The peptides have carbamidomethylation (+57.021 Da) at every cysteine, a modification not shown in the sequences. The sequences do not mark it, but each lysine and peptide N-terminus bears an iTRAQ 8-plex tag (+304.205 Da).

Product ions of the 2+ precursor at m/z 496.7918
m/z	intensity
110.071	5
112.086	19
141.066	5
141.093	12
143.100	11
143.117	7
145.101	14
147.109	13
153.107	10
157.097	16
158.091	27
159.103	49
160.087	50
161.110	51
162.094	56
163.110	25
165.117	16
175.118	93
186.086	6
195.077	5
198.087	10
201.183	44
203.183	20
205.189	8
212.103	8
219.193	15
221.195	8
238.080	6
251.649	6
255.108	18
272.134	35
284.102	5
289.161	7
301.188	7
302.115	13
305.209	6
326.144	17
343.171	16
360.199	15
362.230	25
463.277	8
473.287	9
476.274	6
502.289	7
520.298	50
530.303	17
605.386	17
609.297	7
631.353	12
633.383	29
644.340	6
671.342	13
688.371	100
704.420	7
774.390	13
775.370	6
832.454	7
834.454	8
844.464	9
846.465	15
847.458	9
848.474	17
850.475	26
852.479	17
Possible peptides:
1) GTGLANR, probability 99%
Monoisotopic mass: 991.5717 Da; Error: -2.7 ppm; Intensity explained: 33%; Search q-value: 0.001
Ion assignments:
110.071	5	n/a
112.086	19	immonium R-NH3
141.066	5	n/a
141.093	12	n/a
143.100	11	n/a
143.117	7	n/a
145.101	14	n/a
147.109	13	n/a
153.107	10	n/a
157.097	16	n/a
158.091	27	y1-NH3
159.103	49	n/a
160.087	50	n/a
161.110	51	n/a
162.094	56	n/a
163.110	25	n/a
165.117	16	n/a
175.118	93	y1
186.086	6	n/a
195.077	5	n/a
198.087	10	n/a
201.183	44	n/a
203.183	20	n/a
205.189	8	n/a
212.103	8	n/a
219.193	15	n/a
221.195	8	n/a
238.080	6	n/a
251.649	6	n/a
255.108	18	n/a
272.134	35	y2-NH3
284.102	5	n/a
289.161	7	y2
301.188	7	n/a
302.115	13	n/a
305.209	6	whole tag
326.144	17	n/a
343.171	16	y3-NH3
360.199	15	y3
362.230	25	b1
463.277	8	b2
473.287	9	y4
476.274	6	n/a
502.289	7	b3-H2O
520.298	50	b3
530.303	17	y5
605.386	17	a4
609.297	7	n/a
631.353	12	y6
633.383	29	b4
644.340	6	n/a
671.342	13	n/a
688.371	100	n/a
704.420	7	b5
774.390	13	n/a
775.370	6	n/a
832.454	7	n/a
834.454	8	n/a
844.464	9	n/a
846.465	15	n/a
847.458	9	n/a
848.474	17	n/a
850.475	26	n/a
852.479	17	n/a

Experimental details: The sample under study is from Phaeodactylum tricornutum. Sample details: material: cells. enzyme=trypsin. Recorded on LTQ Orbitrap Velos.